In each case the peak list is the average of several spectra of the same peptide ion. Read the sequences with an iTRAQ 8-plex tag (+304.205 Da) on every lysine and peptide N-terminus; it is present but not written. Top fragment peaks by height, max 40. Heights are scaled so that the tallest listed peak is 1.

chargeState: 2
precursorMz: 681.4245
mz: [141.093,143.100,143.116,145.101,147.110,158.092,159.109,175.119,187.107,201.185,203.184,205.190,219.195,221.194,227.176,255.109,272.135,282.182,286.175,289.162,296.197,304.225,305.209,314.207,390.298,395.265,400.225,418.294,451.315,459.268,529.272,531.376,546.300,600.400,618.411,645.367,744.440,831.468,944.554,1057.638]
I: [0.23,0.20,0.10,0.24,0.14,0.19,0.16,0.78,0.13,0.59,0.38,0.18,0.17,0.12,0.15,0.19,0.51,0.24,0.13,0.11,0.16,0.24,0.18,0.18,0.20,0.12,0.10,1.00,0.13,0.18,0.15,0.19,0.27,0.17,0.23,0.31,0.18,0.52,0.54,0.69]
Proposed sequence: LLSVVSGLNR
Estimated probability: 99%
Other possibilities: -
Calculated mass: 1360.8345 Da; Backbone bonds with an ion: 8 of 9; Protein match: Plastid-lipid-associated protein 6, chloroplastic (PAP6, Q9LW57); Protein positions: 91-100; Species: Arabidopsis thaliana; Residues the ladder does not order: G7-L8
Ion assignments: 418.294 [b1] | 175.119 [y1] | 944.554 [y9] | 831.468 [y8] | 272.135 [y2-NH3] | 645.367 [y6] | 546.300 [y5] | 618.411 [b3] | 390.298 [a1] | 158.092 [y1-NH3] | 531.376 [b2] | 305.209 [intact tag] | 744.440 [y7] | 459.268 [y4] | 600.400 [b3-H2O] | 159.109 [internal SV-CO] | 529.272 [y5-NH3] | 187.107 [internal SV] | 286.175 [internal SVV] | 289.162 [y2]

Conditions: This sample is of Arabidopsis thaliana origin. Fragmentation: HCD.